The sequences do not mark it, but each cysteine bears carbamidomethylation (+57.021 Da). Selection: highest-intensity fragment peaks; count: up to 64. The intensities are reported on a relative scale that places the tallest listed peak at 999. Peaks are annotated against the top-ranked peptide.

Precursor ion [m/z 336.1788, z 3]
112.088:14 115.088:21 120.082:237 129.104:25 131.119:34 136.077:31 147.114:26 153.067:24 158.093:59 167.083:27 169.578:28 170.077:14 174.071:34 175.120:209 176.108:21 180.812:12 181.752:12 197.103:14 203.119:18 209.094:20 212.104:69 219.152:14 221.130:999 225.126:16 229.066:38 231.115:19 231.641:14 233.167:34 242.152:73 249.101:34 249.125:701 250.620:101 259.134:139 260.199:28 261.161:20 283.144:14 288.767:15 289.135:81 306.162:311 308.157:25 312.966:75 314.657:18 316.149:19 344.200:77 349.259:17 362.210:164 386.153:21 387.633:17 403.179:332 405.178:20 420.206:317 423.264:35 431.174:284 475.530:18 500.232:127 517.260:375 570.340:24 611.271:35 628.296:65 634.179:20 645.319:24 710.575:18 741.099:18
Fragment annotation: {"175.120": "y1", "306.162": "y2", "420.206": "y3", "517.260": "y4", "259.134": "y4++", "645.319": "y5", "249.125": "b2", "362.210": "b3", "158.093": "y1-NH3", "289.135": "y2-NH3", "403.179": "y3-NH3", "500.232": "y4-NH3", "250.620": "y4-NH3++", "628.296": "y5-NH3", "231.115": "b2-H2O", "344.200": "b3-H2O", "221.130": "a2", "212.104": "int. PN", "233.167": "int. FI-CO", "242.152": "int. IQ", "261.161": "int. FI", "112.088": "immonium R-NH3", "120.082": "immonium F"}
Match: TFIQPNMR (near certain)
Mods: none
Calculated monoisotopic mass: 1005.5066 Da
Precursor mass error: +7.9 ppm
From protein: Amidophosphoribosyltransferase (PPAT, Q06203)
Protein positions: 356-363
Taxon: Homo sapiens
Observed mass: 1005.515 Da

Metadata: The sample was sourced from Homo sapiens. Peptides were generated by digestion with trypsin. Peptide fragmentation: HCD.